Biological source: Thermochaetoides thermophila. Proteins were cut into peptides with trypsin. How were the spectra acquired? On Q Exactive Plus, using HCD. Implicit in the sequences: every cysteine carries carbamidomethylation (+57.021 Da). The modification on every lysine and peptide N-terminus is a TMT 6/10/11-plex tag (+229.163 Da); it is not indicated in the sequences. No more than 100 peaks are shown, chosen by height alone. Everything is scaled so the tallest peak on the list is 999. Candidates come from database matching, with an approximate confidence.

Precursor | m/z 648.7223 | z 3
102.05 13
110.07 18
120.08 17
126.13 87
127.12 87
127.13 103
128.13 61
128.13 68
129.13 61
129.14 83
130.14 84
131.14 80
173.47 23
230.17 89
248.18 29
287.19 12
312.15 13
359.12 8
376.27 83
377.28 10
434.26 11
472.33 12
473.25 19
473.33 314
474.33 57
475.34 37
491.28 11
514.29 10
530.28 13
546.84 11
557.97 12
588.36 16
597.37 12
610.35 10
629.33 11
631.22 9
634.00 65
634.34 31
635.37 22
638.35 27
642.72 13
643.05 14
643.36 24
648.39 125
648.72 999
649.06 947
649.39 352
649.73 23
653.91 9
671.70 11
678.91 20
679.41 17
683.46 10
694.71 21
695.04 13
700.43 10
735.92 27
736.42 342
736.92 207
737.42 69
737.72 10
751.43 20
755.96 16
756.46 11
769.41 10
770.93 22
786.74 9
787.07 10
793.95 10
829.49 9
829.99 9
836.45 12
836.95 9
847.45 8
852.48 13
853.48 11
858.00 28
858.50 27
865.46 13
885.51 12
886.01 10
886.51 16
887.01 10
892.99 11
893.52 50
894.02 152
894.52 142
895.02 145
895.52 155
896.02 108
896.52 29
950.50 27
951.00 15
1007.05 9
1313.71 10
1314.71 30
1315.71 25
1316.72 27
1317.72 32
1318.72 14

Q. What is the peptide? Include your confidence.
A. GFGFLTFKDPK - 99%

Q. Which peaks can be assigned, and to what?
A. [(648.72, "precursor^3"), (649.06, "precursor^3 isotope"), (649.39, "precursor^3 2nd isotope"), (736.42, "b(9)^2"), (473.33, "y(2)"), (736.92, "b(9)^2 isotope"), (127.13, "reporter ion"), (230.17, "tag ion"), (127.12, "reporter ion"), (126.13, "reporter ion"), (130.14, "reporter ion"), (129.14, "reporter ion"), (376.27, "y(1)"), (131.14, "reporter ion"), (737.42, "b(9)^2 2nd isotope"), (128.13, "reporter ion"), (129.13, "reporter ion"), (128.13, "reporter ion"), (474.33, "y(2) isotope"), (638.35, "b(4)"), (649.73, "precursor^3 3rd isotope"), (678.91, "b(8)^2"), (751.43, "b(5)"), (679.41, "b(8)^2 isotope"), (120.08, "immonium F"), (588.36, "y(3)"), (755.96, "y(9)^2"), (643.05, "precursor-H2O^3 isotope"), (642.72, "precursor-H2O^3"), (852.48, "b(6)"), (597.37, "y(6)^2"), (287.19, "b(1)"), (546.84, "y(5)^2"), (434.26, "b(2)"), (853.48, "b(6) isotope"), (491.28, "b(3)"), (756.46, "y(9)^2 isotope"), (377.28, "y(1) isotope"), (610.35, "a(4)"), (653.91, "y(7)^2"), (829.49, "y(10)^2"), (829.99, "y(10)^2 isotope")]